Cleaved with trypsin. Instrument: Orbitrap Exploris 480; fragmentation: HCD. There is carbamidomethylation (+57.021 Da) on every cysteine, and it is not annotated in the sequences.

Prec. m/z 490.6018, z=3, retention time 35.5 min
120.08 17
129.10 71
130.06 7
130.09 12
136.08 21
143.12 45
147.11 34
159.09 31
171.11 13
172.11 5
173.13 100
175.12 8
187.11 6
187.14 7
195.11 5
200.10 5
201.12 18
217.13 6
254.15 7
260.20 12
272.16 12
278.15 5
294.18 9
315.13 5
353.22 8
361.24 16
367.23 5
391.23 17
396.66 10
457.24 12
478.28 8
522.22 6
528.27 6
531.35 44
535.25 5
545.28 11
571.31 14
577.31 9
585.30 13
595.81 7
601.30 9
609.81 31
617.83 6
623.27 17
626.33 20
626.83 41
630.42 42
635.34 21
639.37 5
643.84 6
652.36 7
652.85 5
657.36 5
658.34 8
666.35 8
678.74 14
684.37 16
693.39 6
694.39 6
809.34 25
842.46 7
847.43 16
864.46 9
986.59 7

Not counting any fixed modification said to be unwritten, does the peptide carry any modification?
No, nothing to report.

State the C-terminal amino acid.
The residue is lysine (K).

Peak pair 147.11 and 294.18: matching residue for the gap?
Delta = 147.07; match: phenylalanine (F) (residue mass 147.07).

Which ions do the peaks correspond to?
120.08 → imm. F
129.10 → y1-H2O
130.09 → y1-NH3
147.11 → y1
159.09 → imm. W
173.13 → a2
201.12 → b2
294.18 → y2
315.13 → internal QAD
391.23 → y3
478.28 → y7++
571.31 → y9++
577.31 → y4
626.33 → y10-H2O++
626.83 → y10-NH3++
635.34 → y10++
842.46 → y6

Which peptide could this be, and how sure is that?
TVQADIKHWPFK
Assignment confidence: high